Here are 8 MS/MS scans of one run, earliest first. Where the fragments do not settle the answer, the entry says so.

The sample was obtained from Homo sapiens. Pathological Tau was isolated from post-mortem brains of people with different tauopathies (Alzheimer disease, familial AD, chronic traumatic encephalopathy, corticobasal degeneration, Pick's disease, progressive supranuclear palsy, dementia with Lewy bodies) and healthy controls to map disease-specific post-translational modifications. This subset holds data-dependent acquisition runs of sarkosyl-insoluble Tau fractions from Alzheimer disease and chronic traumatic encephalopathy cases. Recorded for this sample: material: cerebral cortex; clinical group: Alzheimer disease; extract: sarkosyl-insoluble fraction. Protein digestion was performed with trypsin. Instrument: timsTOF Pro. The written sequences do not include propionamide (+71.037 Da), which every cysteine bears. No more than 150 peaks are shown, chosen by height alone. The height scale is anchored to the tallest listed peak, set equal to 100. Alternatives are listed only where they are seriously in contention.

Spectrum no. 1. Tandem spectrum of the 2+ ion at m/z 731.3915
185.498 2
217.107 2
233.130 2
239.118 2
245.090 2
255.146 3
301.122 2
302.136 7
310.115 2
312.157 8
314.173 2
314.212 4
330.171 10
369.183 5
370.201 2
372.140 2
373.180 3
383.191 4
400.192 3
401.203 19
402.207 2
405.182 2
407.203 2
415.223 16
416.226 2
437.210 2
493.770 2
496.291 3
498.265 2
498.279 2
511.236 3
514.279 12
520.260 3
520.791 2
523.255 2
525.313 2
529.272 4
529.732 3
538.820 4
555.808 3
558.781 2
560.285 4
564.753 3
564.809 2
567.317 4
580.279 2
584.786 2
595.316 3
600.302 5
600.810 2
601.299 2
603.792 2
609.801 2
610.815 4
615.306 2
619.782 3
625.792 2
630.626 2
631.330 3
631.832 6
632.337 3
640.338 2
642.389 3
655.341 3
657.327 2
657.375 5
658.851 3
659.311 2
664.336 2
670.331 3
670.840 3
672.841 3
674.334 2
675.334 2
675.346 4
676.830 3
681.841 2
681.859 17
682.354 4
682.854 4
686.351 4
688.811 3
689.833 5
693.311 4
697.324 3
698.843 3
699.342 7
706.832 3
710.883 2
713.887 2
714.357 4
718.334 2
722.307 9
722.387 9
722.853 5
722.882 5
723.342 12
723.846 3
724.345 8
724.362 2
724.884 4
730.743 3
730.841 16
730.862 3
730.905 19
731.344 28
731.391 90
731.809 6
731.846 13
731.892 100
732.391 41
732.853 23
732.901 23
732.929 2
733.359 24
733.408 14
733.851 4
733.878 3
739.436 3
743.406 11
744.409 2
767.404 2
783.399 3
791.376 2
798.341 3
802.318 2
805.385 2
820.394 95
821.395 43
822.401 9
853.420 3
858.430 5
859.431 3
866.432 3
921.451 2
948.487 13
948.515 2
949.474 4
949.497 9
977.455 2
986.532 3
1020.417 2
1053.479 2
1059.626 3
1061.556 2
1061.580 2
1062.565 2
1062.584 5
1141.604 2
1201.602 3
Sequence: VTEALKPYSSGGPR - confident, 99%
Theoretical neutral mass: 1460.7623 Da
Taxon: Homo sapiens
Ions assigned: 560.285 = y6; 723.342 = y7; 820.394 = y8; 948.487 = y9; 1061.580 = y10; 631.330 = y12++; 681.859 = y13++; 330.171 = b3; 401.203 = b4; 514.279 = b5; 642.389 = b6; 739.436 = b7; 255.146 = y2-NH3; 369.183 = y4-NH3; 672.841 = y13-H2O++; 312.157 = b3-H2O; 383.191 = b4-H2O; 558.781 = b11-NH3++; 722.387 = parent-H2O++; 731.391 = parent++; 302.136 = internal TEA; 314.173 = internal EAL; 402.207 = b4 isotope; 682.354 = y13++ isotope; 682.854 = y13++ 2nd isotope; 722.882 = parent-H2O++ isotope; 724.345 = y7 isotope; 731.892 = parent++ isotope; 732.391 = parent++ 2nd isotope; 821.395 = y8 isotope; 822.401 = y8 2nd isotope; 949.497 = y9 isotope

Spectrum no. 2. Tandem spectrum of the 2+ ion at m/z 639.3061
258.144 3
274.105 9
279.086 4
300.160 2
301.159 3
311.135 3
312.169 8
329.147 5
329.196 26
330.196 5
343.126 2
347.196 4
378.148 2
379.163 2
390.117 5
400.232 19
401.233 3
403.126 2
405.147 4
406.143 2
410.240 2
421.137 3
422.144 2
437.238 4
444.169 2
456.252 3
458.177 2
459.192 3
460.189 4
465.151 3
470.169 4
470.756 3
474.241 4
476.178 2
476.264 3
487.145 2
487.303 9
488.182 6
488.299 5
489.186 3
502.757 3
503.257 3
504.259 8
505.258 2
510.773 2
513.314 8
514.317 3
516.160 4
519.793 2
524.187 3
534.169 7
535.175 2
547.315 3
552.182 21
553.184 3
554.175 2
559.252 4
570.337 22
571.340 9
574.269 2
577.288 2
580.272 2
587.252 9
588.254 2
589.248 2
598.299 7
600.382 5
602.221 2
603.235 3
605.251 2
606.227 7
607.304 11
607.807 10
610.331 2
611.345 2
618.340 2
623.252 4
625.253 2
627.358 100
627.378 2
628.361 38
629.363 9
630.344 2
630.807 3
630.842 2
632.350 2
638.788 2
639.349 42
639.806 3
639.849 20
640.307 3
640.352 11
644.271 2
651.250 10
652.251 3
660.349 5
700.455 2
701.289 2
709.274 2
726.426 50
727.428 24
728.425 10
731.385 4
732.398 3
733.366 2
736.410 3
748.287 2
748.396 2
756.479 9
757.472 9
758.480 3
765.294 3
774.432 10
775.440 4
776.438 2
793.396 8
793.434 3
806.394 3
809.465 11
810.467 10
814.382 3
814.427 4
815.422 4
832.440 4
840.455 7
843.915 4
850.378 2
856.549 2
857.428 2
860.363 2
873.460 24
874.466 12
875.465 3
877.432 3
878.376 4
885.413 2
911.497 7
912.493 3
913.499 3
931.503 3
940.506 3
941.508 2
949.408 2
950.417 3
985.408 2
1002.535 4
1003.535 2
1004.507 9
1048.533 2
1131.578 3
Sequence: SGEMM[Oxidation]VGGLAPGR - confident, 99%
Theoretical neutral mass: 1276.5904 Da
Taxon: Homo sapiens
Ions assigned: 329.196 = y3; 400.232 = y4; 513.314 = y5; 570.337 = y6; 627.358 = y7; 726.426 = y8; 873.460 = y9; 437.238 = y9++; 1004.507 = y10; 502.757 = y10++; 274.105 = b3; 405.147 = b4; 552.182 = b5; 651.250 = b6; 765.294 = b8; 878.376 = b9; 949.408 = b10; 312.169 = y3-NH3; 610.331 = y7-NH3; 809.465 = y9-CH4SO; 940.506 = y10-CH4SO; 470.756 = y10-CH4SO++; 488.182 = b5-CH4SO; 534.169 = b5-H2O; 587.252 = b6-CH4SO; 644.271 = b7-CH4SO; 701.289 = b8-CH4SO; 814.382 = b9-CH4SO; 860.363 = b9-H2O; 885.413 = b10-CH4SO; 524.187 = a5; 623.252 = a6; 850.378 = a9; 607.304 = parent-CH4SO++; 279.086 = internal MM[Oxidation]; 465.151 = internal GEMM[Oxidation]; 330.196 = y3 isotope; 401.233 = y4 isotope; 489.186 = b5-CH4SO isotope; 503.257 = y10++ isotope; 514.317 = y5 isotope; 535.175 = b5-H2O isotope; 553.184 = b5 isotope; 571.340 = y6 isotope; 588.254 = b6-CH4SO isotope; 607.807 = parent-CH4SO++ isotope; 628.361 = y7 isotope; 629.363 = y7 2nd isotope; 652.251 = b6 isotope; 727.428 = y8 isotope; 728.425 = y8 2nd isotope; 810.467 = y9-CH4SO isotope; 874.466 = y9 isotope; 875.465 = y9 2nd isotope; 941.508 = y10-CH4SO isotope; 950.417 = b10 isotope

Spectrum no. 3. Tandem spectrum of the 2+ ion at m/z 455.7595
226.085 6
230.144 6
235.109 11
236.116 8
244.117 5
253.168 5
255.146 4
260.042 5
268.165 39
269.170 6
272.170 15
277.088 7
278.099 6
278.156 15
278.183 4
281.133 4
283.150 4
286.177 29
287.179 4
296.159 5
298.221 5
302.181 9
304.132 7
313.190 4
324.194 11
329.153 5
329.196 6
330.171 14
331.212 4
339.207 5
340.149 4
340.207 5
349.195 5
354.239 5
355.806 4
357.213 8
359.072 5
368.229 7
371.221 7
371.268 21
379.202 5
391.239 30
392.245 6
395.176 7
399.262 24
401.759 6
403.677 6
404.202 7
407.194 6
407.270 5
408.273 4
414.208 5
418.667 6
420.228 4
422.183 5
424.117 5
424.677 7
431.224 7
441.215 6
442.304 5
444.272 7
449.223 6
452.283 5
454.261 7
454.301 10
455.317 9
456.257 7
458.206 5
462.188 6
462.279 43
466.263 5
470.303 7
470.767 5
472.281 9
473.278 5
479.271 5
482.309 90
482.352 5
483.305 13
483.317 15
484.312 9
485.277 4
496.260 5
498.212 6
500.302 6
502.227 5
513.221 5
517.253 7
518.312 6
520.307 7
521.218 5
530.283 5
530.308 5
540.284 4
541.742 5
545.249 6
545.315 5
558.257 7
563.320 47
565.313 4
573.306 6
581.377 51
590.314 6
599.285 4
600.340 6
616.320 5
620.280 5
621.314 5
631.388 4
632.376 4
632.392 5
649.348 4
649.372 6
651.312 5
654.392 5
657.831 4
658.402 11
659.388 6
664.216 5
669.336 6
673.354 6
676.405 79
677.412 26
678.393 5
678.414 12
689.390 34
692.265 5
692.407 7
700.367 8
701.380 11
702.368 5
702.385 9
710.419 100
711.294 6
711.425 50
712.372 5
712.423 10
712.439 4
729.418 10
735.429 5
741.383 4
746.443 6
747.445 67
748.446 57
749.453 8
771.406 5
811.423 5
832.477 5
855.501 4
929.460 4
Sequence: YALTAIMK - confident, 98%
Theoretical neutral mass: 909.4994 Da
Ions assigned: 278.156 = y2; 391.239 = y3; 462.279 = y4; 563.320 = y5; 676.405 = y6; 747.445 = y7; 235.109 = b2; 545.315 = y5-H2O; 658.402 = y6-H2O; 659.388 = y6-NH3; 729.418 = y7-H2O; 431.224 = b4-H2O; 268.165 = internal ALT-H2O; 286.177 = internal ALT; 357.213 = internal ALTA; 399.262 = internal LTAI; 269.170 = internal ALT-H2O isotope; 287.179 = internal ALT isotope; 392.245 = y3 isotope; 677.412 = y6 isotope; 678.414 = y6 2nd isotope; 748.446 = y7 isotope; 749.453 = y7 2nd isotope

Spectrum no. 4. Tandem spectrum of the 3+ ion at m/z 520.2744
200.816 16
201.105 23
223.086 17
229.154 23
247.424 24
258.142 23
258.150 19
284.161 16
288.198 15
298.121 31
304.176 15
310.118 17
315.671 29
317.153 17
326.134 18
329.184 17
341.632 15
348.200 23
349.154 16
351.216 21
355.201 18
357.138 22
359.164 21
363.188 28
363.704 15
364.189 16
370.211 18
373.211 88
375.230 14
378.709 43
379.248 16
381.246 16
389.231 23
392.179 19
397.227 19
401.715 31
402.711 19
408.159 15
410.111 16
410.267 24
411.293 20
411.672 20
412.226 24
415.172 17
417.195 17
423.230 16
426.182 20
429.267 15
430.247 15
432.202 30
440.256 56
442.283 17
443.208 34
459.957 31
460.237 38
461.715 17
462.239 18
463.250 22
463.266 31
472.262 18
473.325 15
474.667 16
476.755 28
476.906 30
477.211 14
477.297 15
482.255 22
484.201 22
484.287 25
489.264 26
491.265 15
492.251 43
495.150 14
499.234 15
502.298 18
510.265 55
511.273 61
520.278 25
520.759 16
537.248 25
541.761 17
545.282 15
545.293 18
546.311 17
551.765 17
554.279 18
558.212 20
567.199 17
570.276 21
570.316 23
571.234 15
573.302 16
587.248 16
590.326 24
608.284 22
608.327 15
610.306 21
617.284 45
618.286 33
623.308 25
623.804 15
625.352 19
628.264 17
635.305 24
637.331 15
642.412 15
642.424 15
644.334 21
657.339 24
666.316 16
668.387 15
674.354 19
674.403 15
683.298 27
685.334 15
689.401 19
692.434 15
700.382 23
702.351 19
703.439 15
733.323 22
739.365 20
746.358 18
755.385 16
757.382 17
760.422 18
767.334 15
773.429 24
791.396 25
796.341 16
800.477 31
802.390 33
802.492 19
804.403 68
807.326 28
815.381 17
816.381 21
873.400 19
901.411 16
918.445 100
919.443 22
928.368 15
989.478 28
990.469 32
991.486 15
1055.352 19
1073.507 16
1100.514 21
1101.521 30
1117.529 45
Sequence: LSLGAQANFFHPEK - confident, 99%
Theoretical neutral mass: 1557.7940 Da
Ions assigned: 373.211 = y3; 510.265 = y4; 657.339 = y5; 804.403 = y6; 402.711 = y6++; 918.445 = y7; 989.478 = y8; 1117.529 = y9; 623.308 = y11++; 570.316 = b6; 258.142 = y2-H2O; 355.201 = y3-H2O; 492.251 = y4-H2O; 901.411 = y7-NH3; 1100.514 = y9-NH3; 329.184 = internal SLGA; 370.211 = internal LGAQ; 432.202 = internal FFH; 623.804 = y11++ isotope; 919.443 = y7 isotope

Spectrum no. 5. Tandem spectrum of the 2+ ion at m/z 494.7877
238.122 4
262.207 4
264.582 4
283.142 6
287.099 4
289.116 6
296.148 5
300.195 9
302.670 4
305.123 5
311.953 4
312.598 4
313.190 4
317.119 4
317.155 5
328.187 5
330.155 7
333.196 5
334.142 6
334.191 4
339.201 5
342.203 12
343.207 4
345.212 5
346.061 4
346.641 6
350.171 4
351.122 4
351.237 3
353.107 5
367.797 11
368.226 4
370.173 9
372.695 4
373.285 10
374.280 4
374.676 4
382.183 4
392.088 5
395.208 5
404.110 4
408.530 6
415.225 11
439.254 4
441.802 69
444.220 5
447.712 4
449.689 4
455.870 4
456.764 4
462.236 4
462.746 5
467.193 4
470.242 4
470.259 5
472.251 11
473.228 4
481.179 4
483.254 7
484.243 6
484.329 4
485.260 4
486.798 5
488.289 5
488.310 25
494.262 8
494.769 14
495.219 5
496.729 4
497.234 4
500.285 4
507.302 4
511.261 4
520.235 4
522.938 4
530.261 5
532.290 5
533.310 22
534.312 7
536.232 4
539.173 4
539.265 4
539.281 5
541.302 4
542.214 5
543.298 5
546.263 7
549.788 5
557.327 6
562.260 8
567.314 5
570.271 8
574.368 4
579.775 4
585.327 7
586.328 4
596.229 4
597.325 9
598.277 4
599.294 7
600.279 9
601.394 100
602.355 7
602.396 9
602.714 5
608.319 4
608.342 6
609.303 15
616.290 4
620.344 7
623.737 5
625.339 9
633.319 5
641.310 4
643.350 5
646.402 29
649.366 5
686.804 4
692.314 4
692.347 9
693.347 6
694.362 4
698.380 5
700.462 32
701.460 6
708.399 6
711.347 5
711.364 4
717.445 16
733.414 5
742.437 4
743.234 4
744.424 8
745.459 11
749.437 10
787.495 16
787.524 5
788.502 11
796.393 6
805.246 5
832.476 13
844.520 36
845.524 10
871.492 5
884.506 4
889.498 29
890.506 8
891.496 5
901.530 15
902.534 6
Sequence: SGGSVLDIIK - confident, 99%
Theoretical neutral mass: 987.5601 Da
Taxon: Homo sapiens
Ions assigned: 373.285 = y3; 488.310 = y4; 601.394 = y5; 700.462 = y6; 787.495 = y7; 844.520 = y8; 901.530 = y9; 289.116 = b4; 616.290 = b7; 884.506 = y9-NH3; 370.173 = b5-H2O; 483.254 = b6-H2O; 598.277 = b7-H2O; 711.364 = b8-H2O; 300.195 = internal SVL; 328.187 = internal VLD; 342.203 = internal LDI; 343.207 = internal LDI isotope; 602.396 = y5 isotope; 701.460 = y6 isotope; 788.502 = y7 isotope; 845.524 = y8 isotope; 902.534 = y9 isotope

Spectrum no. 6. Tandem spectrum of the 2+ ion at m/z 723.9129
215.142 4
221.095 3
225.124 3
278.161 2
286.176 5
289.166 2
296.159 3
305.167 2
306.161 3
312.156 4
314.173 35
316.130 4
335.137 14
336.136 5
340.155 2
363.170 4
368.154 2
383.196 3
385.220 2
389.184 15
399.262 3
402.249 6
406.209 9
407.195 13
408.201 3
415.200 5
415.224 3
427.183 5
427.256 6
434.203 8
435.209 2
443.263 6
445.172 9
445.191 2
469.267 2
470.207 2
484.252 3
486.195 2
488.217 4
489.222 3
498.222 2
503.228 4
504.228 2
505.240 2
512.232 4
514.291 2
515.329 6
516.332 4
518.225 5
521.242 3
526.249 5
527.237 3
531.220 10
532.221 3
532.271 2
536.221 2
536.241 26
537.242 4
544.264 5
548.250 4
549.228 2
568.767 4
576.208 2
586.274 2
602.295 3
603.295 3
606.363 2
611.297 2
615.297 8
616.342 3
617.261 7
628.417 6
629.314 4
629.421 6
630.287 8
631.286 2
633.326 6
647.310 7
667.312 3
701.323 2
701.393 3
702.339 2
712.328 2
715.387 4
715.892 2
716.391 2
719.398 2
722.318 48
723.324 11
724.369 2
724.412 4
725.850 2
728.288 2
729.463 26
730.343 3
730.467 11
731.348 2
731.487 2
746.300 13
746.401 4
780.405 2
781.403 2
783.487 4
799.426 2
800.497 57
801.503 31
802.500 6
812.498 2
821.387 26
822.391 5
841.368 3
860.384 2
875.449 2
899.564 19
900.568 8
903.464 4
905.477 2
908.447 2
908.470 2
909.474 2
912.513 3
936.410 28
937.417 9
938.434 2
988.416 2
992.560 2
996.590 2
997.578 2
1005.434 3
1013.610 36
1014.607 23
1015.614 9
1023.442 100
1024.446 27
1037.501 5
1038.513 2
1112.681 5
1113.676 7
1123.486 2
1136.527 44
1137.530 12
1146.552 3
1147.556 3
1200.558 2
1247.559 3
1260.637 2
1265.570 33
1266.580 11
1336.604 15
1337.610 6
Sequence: YGNVNVATLLLNR - confident, 99%
Theoretical neutral mass: 1445.7991 Da
Taxon: Homo sapiens
Ions assigned: 289.166 = y2; 402.249 = y3; 515.329 = y4; 628.417 = y5; 729.463 = y6; 800.497 = y7; 899.564 = y8; 1013.610 = y9; 1112.681 = y10; 221.095 = b2; 335.137 = b3; 434.203 = b4; 548.250 = b5; 647.310 = b6; 385.220 = y3-NH3; 783.487 = y7-NH3; 996.590 = y9-NH3; 531.220 = b5-NH3; 629.314 = b6-H2O; 630.287 = b6-NH3; 701.323 = b7-NH3; 406.209 = a4; 715.387 = parent-NH3++; 286.176 = internal ATL; 399.262 = internal ATLL; 435.209 = b4 isotope; 516.332 = y4 isotope; 532.221 = b5-NH3 isotope; 631.286 = b6-NH3 isotope; 715.892 = parent-NH3++ isotope; 716.391 = parent-NH3++ 2nd isotope; 730.467 = y6 isotope; 801.503 = y7 isotope; 802.500 = y7 2nd isotope; 900.568 = y8 isotope; 1014.607 = y9 isotope; 1015.614 = y9 2nd isotope; 1113.676 = y10 isotope

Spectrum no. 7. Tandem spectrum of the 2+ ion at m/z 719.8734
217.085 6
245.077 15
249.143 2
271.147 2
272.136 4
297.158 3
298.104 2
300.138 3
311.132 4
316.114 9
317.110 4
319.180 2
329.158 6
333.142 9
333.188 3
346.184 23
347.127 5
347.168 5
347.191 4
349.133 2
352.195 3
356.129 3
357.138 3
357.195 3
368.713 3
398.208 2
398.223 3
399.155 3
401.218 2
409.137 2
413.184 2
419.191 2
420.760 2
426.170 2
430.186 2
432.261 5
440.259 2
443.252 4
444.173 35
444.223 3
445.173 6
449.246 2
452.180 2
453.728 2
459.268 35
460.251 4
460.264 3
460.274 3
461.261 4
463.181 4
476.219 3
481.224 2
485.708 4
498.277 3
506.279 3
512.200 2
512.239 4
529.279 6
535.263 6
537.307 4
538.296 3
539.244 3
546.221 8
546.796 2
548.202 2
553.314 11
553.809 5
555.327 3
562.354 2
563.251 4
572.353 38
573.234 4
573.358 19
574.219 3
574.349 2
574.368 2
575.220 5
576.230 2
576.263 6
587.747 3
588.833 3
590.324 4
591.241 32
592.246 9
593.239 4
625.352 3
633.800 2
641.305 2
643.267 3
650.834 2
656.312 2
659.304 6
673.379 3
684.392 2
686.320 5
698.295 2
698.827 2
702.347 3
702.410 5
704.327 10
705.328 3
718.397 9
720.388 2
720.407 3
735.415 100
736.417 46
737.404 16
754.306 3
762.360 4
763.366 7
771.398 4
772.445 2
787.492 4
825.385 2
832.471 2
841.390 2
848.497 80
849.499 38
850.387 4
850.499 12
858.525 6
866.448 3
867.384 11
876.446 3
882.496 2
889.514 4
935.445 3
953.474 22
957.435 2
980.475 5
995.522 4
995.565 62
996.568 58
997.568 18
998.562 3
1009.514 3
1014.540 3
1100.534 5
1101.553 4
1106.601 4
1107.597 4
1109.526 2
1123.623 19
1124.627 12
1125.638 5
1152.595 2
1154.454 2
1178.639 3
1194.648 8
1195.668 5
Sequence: DEAQFIYILGNR - confident, 99%
Theoretical neutral mass: 1437.7252 Da
Taxon: Homo sapiens
Ions assigned: 346.184 = y3; 459.268 = y4; 572.353 = y5; 735.415 = y6; 848.497 = y7; 995.565 = y8; 1123.623 = y9; 245.077 = b2; 316.114 = b3; 444.173 = b4; 591.241 = b5; 704.327 = b6; 867.384 = b7; 980.475 = b8; 272.136 = y2-NH3; 329.158 = y3-NH3; 555.327 = y5-NH3; 1106.601 = y9-NH3; 553.809 = y9-NH3++; 298.104 = b3-H2O; 573.234 = b5-H2O; 574.219 = b5-NH3; 686.320 = b6-H2O; 217.085 = a2; 537.307 = internal FIYI; 347.191 = y3 isotope; 445.173 = b4 isotope; 460.274 = y4 isotope; 573.358 = y5 isotope; 592.246 = b5 isotope; 705.328 = b6 isotope; 736.417 = y6 isotope; 849.499 = y7 isotope; 850.499 = y7 2nd isotope; 996.568 = y8 isotope; 997.568 = y8 2nd isotope; 1107.597 = y9-NH3 isotope; 1124.627 = y9 isotope; 1125.638 = y9 2nd isotope

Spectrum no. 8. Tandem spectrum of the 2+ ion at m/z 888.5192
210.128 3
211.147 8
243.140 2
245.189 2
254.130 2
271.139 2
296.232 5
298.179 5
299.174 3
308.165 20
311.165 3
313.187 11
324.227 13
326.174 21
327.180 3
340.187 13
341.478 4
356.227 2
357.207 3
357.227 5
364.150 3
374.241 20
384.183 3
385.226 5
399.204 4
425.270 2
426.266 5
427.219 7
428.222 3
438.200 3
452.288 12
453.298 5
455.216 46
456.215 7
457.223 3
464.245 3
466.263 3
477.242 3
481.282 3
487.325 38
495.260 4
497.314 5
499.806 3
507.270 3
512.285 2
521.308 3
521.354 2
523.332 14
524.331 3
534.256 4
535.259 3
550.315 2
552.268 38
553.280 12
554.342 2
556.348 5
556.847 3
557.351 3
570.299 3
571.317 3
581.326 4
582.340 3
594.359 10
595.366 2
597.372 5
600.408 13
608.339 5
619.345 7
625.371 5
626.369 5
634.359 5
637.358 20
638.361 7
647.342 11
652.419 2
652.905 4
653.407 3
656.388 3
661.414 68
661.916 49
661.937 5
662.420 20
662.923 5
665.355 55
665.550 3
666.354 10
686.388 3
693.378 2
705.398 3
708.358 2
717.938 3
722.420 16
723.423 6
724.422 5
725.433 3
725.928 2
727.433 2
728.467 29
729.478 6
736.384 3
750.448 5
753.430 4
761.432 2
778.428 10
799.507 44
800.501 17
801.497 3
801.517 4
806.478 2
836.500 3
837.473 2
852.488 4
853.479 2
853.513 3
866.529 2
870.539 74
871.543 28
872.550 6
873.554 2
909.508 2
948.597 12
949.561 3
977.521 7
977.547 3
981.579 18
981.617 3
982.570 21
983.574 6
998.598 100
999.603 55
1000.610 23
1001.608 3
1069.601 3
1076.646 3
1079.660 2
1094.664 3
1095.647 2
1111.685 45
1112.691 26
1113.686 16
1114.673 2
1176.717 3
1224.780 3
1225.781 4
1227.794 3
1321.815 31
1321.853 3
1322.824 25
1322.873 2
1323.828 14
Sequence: [Glu->pyro-Glu]-ETLEPLIQAAQLLQVK - likely, 75%
Ions assigned: 374.241 = y3; 487.325 = y4; 600.408 = y5; 728.467 = y6; 799.507 = y7; 870.539 = y8; 998.598 = y9; 499.806 = y9++; 1111.685 = y10; 556.348 = y10++; 1224.780 = y11; 1321.815 = y12; 661.414 = y12++; 326.174 = b3; 455.216 = b4; 552.268 = b5; 665.355 = b6; 778.428 = b7; 977.521 = b9; 357.207 = y3-NH3; 853.513 = y8-NH3; 981.579 = y9-NH3; 1094.664 = y10-NH3; 652.905 = y12-NH3++; 308.165 = b3-H2O; 534.256 = b5-H2O; 647.342 = b6-H2O; 298.179 = a3; 427.219 = a4; 637.358 = a6; 211.147 = internal PL; 271.139 = internal QAA; 313.187 = internal IQA; 324.227 = internal PLI; 340.187 = internal LEP; 452.288 = internal PLIQ; 594.359 = internal PLIQAA; 327.180 = b3 isotope; 428.222 = a4 isotope; 456.215 = b4 isotope; 457.223 = b4 2nd isotope; 535.259 = b5-H2O isotope; 556.847 = y10++ isotope; 557.351 = y10++ 2nd isotope; 595.366 = internal PLIQAA isotope; 638.361 = a6 isotope; 653.407 = y12-NH3++ isotope; 661.916 = y12++ isotope; 662.420 = y12++ 2nd isotope; 662.923 = y12++ 3rd isotope; 666.354 = b6 isotope; 871.543 = y8 isotope; 872.550 = y8 2nd isotope; 873.554 = y8 3rd isotope; 999.603 = y9 isotope; 1000.610 = y9 2nd isotope; 1001.608 = y9 3rd isotope; 1112.691 = y10 isotope; 1113.686 = y10 2nd isotope; 1225.781 = y11 isotope; 1322.824 = y12 isotope; 1323.828 = y12 2nd isotope